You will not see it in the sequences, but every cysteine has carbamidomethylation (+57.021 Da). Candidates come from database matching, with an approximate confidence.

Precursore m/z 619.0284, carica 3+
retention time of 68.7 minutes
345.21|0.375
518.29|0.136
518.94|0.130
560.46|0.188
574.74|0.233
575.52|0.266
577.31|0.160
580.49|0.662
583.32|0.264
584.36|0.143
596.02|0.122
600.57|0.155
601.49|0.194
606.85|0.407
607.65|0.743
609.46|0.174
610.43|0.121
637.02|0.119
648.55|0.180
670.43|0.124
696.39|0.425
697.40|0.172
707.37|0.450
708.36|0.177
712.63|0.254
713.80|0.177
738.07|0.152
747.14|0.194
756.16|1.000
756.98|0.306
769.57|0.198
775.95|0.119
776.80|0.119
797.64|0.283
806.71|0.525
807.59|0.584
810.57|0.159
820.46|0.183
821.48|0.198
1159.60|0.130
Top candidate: NKLQVLPELLFQSTPK (prob. 0.99)
Mods: none
Formula: C86H143N21O24
Calculated monoisotopic mass: 1854.0615 Da
Precursor mass error: +1.0 ppm
Intensity explained: 54%
Cleavages seen: 8 of 15
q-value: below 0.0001
From protein: Slit homolog 3 protein (Slit3, Q9WVB4)
Protein positions: 119-134
Taxon: Mus musculus
What each peak is: [(345.21, "y(3)"), (518.29, "b(9) 2+"), (574.74, "b(10) 2+"), (580.49, "y(10) 2+"), (583.32, "b(5)"), (637.02, "y(11) 2+"), (648.55, "b(11) 2+"), (696.39, "b(6)"), (697.40, "b(6) iso1"), (707.37, "y(6)"), (708.36, "y(6) iso1"), (712.63, "b(12) 2+"), (747.14, "b(13)-H2O 2+"), (756.16, "b(13) 2+"), (797.64, "b(14)-H2O 2+"), (806.71, "b(14) 2+"), (820.46, "y(7)"), (1159.60, "y(10)")]

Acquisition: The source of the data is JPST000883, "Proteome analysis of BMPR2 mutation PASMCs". This one is from Mus musculus. Proteomic LC-MS/MS on an Orbitrap Fusion with CID fragmentation. Digestion enzyme: trypsin. The data come from Orbitrap Fusion ETD. Expect fragment mass errors of up to 0.5 m/z.